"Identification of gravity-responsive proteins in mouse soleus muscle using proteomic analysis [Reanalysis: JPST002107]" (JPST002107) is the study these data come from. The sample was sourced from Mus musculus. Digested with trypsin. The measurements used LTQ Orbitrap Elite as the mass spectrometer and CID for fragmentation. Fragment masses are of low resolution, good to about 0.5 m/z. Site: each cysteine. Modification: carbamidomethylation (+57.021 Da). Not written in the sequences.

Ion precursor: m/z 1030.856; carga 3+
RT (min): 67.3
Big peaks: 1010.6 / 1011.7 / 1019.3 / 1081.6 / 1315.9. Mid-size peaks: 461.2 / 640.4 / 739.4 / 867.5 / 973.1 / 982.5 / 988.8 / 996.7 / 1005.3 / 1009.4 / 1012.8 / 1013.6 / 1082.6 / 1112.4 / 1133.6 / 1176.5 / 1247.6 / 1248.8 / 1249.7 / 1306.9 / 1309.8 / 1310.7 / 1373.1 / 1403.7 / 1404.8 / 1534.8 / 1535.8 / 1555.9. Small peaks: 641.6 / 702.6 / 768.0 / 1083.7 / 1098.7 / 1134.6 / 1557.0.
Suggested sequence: RVIISAPSADAPMFVMGVNHEKYDNSLK isolated at M+1
P(correct): 20%
Next best: RVIISAPSADAPMFVMGVN[Deamidated]HEKYDNSLK - 15%
Fragment matches (best match):
- y4, 461.2
- b6, 640.4
- y12^2+, 702.6
- y6, 739.4
- y13^2+, 768.0
- y7, 867.5
- a10, 982.5
- y17^2+, 1005.3
- b10, 1010.6
- b10 isotope, 1011.7
- b11, 1081.6
- b11 isotope, 1082.6
- b21^2+, 1112.4
- y9, 1133.6
- y9 isotope, 1134.6
- y10, 1247.6
- b13, 1309.8
- b13 isotope, 1310.7
- y12, 1403.7
- y12 isotope, 1404.8
- y13, 1534.8
- y13 isotope, 1535.8
- b15, 1555.9
- b15 isotope, 1557.0